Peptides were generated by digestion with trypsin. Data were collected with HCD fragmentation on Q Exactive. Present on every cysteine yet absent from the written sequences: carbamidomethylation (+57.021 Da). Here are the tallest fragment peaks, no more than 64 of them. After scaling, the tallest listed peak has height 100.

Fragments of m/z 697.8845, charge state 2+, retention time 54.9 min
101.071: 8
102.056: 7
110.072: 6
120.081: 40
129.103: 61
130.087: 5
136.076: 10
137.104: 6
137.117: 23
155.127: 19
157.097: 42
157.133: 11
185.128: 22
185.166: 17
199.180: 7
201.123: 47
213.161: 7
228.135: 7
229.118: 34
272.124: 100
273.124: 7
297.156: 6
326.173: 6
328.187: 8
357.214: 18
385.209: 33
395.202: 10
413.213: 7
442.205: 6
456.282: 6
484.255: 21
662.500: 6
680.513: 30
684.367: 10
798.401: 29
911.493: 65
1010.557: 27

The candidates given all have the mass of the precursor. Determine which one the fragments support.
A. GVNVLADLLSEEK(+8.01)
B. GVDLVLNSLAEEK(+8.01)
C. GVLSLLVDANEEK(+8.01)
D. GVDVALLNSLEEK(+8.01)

(B)
Matched b and y ions per candidate: 3 for A, 9 for B, 4 for C and 4 for D.

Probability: 99%
Annotation: 102.056 immonium E, 129.103 a2, 137.117 y1-H2O, 155.127 y1, 157.097 b2, 157.133 internal-LA-CO, 185.128 internal-LA, 185.166 internal-LV-CO, 201.123 internal-SL, 213.161 internal-LV, 228.135 internal-LN, 229.118 internal-DL, 272.124 b3, 328.187 internal-VDL, 357.214 a4, 385.209 b4, 395.202 y3-H2O, 413.213 y3, 484.255 y4, 684.367 y6, 911.493 y8, 1010.557 y9